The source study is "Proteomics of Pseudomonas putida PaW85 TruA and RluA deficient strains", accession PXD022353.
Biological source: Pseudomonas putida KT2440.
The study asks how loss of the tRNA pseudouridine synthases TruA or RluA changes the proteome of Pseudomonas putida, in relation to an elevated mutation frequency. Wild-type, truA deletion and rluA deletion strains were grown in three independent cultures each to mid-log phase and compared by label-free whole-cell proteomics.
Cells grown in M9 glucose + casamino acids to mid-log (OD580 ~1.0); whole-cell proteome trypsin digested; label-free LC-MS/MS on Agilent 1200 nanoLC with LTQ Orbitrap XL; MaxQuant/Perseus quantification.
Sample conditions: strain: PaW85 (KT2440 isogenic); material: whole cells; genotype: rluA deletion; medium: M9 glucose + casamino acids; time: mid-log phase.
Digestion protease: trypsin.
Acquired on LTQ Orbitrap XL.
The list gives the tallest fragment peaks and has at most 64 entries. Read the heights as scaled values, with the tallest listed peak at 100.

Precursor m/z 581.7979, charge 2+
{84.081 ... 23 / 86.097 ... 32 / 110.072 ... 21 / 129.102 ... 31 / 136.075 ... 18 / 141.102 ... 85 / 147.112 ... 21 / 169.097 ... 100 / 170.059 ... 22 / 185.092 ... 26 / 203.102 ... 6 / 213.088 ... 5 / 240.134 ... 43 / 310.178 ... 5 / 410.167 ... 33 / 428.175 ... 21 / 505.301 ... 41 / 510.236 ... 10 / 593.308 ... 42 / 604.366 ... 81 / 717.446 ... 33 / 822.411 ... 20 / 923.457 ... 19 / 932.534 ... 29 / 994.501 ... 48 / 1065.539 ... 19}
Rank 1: PAATAASPWYK - firm
Molecular formula: C55H79N13O15; Precursor error: -0.5 ppm; Explained intensity: 60%; Backbone bonds with an ion: 7 of 10; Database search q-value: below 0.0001; Protein: FixH family protein (PP_4260, Q88F39); Residues: 2-12; Neutral mass: 1161.581 Da
Matched peaks: 147.112 = y1; 310.178 = y2; 593.308 = y4; 822.411 = y7; 923.457 = y8; 994.501 = y9; 1065.539 = y10; 169.097 = b2; 240.134 = b3; 129.102 = y1-H2O; 141.102 = a2; 185.092 = int(SP); 84.081 = Imm-K-NH3; 136.075 = Imm-Y